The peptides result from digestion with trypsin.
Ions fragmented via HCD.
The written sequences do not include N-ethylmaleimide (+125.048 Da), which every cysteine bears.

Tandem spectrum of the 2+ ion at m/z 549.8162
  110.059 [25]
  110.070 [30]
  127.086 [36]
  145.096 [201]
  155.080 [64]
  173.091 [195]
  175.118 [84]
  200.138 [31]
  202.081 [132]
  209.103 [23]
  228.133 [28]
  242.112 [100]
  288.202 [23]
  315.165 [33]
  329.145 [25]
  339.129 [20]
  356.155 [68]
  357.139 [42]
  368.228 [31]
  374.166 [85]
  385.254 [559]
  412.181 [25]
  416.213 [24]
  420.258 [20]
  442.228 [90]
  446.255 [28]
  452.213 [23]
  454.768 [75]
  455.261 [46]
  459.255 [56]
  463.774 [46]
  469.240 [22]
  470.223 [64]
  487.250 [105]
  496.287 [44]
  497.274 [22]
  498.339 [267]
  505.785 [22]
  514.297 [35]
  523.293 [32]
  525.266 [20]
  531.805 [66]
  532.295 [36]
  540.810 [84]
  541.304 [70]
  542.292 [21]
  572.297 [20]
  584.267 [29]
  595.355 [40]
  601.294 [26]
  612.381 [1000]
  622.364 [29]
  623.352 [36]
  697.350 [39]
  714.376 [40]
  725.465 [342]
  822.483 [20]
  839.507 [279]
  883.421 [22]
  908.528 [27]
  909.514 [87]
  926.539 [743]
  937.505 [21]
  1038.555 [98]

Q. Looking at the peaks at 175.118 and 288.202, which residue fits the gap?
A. The match is leucine or isoleucine (L/I): gap 113.084, residue mass 113.084.

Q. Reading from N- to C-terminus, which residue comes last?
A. It is arginine (R).

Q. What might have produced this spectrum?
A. ATSNINLPIR
Probability correct: 0.99

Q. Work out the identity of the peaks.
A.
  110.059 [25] unknown
  110.070 [30] unknown
  127.086 [36] unknown
  145.096 [201] a2
  155.080 [64] b2-H2O
  173.091 [195] b2
  175.118 [84] y1
  200.138 [31] internal NI-CO
  202.081 [132] internal SN
  209.103 [23] unknown
  228.133 [28] internal NI
  242.112 [100] b3-H2O
  288.202 [23] y2
  315.165 [33] internal SNI
  329.145 [25] unknown
  339.129 [20] unknown
  356.155 [68] b4-H2O
  357.139 [42] b4-NH3
  368.228 [31] y3-NH3
  374.166 [85] b4
  385.254 [559] y3
  412.181 [25] unknown
  416.213 [24] internal TSNI
  420.258 [20] y7++
  442.228 [90] unknown
  446.255 [28] unknown
  452.213 [23] unknown
  454.768 [75] y8-H2O++
  455.261 [46] y8-NH3++
  459.255 [56] a5
  463.774 [46] y8++
  469.240 [22] b5-H2O
  470.223 [64] b5-NH3
  487.250 [105] b5
  496.287 [44] unknown
  497.274 [22] unknown
  498.339 [267] y4
  505.785 [22] y9-NH3++
  514.297 [35] y9++
  523.293 [32] unknown
  525.266 [20] unknown
  531.805 [66] unknown
  532.295 [36] unknown
  540.810 [84] parent-H2O++
  541.304 [70] parent-NH3++
  542.292 [21] unknown
  572.297 [20] unknown
  584.267 [29] b6-NH3
  595.355 [40] y5-NH3
  601.294 [26] b6
  612.381 [1000] y5
  622.364 [29] unknown
  623.352 [36] unknown
  697.350 [39] b7-NH3
  714.376 [40] b7
  725.465 [342] y6
  822.483 [20] y7-NH3
  839.507 [279] y7
  883.421 [22] unknown
  908.528 [27] y8-H2O
  909.514 [87] y8-NH3
  926.539 [743] y8
  937.505 [21] unknown
  1038.555 [98] unknown

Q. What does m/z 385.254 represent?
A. The ion y3 accounts for m/z 385.254: the last 3 residues (PIR), charge 1+.

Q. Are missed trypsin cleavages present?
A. Zero.

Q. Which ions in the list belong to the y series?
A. y1, y2, y3, y4, y5, y6, y7, y8 and y9.

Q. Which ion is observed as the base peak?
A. m/z 612.381 is identified as y5, representing the last 5 residues (NLPIR), charge 1+.